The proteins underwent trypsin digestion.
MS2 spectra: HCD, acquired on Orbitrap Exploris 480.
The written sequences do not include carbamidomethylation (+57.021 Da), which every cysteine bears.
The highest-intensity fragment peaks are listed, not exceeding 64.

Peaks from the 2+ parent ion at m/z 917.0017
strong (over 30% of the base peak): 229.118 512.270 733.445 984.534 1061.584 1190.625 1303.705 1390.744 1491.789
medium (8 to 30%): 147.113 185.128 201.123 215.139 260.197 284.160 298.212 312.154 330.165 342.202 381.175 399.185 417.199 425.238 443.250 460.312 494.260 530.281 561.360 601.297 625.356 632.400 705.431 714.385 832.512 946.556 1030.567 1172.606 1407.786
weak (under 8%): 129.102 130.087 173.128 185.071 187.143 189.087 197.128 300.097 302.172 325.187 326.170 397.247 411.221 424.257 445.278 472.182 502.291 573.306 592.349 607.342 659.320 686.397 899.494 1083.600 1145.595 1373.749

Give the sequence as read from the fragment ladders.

The uncharged mass of the precursor at m/z 917.0017 (2+) is 1831.989 Da.

The y ions, taken from the C-terminus, build up from water plus a proton (19.018):
y1 147.113: +128.095 = K
y2 260.197: +113.084 = L/I
y4 460.312: +200.115 = a gap that fits L/I + S, or T + V (order open)
y5 561.360: +101.048 = T
y6 632.400: +71.040 = A
y7 733.445: +101.045 = T
y8 832.512: +99.067 = V
y9 946.556: +114.044 = N
y10 1061.584: +115.028 = D
y11 1190.625: +129.041 = E
y12 1303.705: +113.080 = L/I
y13 1390.744: +87.039 = S
y14 1491.789: +101.045 = T
Gap between the last y ion and the whole peptide (MH+): 341.21 = a stretch of undetermined residues

From a start of one proton (1.007), the b ions read from the N-terminal end:
b2 229.118: +228.111 = a gap that fits D + L/I, or E + V, or M + P (order open)
b3 342.202: +113.084 = L/I
b4 443.250: +101.048 = T
b5 530.281: +87.031 = S

Reading, N- to C-terminus: [228.111]LTSLEDNVTAT[200.115]LK (unresolved stretches are given as masses). L stands for leucine or isoleucine, which have the same mass.

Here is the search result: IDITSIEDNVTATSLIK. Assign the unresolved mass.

228.111 Da is ID, whose residues add up to 228.111.
200.115 Da is SL, whose residues add up to 200.116.
Peptide mass: 1831.978 Da (calculated).

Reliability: 90%
Fragment assignments:
147.113	y1
260.197	y2
460.312	y4
561.360	y5
632.400	y6
733.445	y7
832.512	y8
946.556	y9
1061.584	y10
1190.625	y11
1303.705	y12
1390.744	y13
1491.789	y14
229.118	b2
342.202	b3
443.250	b4
530.281	b5
129.102	y1-H2O
130.087	y1-NH3
1172.606	y11-H2O
425.238	b4-H2O
512.270	b5-H2O
625.356	b6-H2O
201.123	a2
187.143	int IT-CO
189.087	int TS
197.128	int IT-H2O
215.139	int IT
284.160	int ITS-H2O
302.172	int ITS
312.154	int DIT-H2O
330.165	int DIT
417.199	int DITS